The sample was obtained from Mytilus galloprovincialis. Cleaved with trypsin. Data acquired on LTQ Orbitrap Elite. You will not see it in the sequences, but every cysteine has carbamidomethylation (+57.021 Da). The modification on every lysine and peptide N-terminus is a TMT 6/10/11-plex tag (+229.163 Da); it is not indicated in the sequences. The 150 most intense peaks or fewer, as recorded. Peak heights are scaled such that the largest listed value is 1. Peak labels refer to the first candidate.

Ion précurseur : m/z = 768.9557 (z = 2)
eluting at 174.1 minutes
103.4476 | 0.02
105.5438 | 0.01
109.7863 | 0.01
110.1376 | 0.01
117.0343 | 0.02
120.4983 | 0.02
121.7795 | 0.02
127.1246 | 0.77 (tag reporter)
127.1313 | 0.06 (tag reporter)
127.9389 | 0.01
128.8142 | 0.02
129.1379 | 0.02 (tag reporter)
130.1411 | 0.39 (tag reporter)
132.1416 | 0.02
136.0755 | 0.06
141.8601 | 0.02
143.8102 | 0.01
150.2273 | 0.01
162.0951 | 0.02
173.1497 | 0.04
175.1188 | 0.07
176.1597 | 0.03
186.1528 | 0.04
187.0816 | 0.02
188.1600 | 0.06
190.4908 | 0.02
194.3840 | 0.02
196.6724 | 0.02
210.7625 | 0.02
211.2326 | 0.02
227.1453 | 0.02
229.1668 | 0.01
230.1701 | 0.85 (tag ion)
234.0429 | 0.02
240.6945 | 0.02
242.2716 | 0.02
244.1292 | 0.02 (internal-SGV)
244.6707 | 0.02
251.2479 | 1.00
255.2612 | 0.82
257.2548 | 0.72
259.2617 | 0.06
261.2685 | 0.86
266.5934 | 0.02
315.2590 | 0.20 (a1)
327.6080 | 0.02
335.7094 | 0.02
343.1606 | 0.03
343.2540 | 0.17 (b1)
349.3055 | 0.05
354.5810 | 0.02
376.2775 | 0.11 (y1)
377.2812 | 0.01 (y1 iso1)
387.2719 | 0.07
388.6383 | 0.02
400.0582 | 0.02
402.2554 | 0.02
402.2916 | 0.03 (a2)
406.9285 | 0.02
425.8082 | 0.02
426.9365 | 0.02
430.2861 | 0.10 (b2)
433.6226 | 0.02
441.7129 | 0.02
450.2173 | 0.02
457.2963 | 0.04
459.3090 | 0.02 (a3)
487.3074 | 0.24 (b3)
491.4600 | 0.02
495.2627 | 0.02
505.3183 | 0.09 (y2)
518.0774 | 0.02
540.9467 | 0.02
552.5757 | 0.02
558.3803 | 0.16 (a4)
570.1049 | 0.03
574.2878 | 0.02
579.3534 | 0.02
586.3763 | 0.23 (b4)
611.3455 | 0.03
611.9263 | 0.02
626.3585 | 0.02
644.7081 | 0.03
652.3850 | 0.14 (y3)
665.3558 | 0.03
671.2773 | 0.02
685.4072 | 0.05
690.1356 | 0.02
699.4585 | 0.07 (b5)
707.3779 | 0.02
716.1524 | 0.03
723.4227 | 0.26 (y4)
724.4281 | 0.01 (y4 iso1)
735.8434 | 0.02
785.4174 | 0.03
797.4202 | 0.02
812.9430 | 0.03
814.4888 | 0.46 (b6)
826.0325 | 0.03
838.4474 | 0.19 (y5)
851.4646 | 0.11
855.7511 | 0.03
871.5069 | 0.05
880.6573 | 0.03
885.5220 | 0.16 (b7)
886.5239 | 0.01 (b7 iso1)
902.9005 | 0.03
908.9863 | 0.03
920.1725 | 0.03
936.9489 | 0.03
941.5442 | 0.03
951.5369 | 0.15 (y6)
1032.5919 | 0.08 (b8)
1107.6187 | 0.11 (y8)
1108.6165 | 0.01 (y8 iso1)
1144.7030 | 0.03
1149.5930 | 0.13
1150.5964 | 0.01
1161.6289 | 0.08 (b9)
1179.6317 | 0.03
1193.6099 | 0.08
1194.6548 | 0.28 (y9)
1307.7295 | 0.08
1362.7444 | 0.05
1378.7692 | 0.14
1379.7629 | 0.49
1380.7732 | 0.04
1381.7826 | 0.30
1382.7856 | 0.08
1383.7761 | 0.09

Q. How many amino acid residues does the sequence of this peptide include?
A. 10 residues in total.

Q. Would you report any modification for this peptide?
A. No, there is none to report.

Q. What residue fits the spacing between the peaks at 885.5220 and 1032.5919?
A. The distance between the peaks is 147.0699, which fits the residue mass of phenylalanine (F), 147.0684.

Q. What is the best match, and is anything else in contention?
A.
* LSGVLDAFEK	almost certain, 99%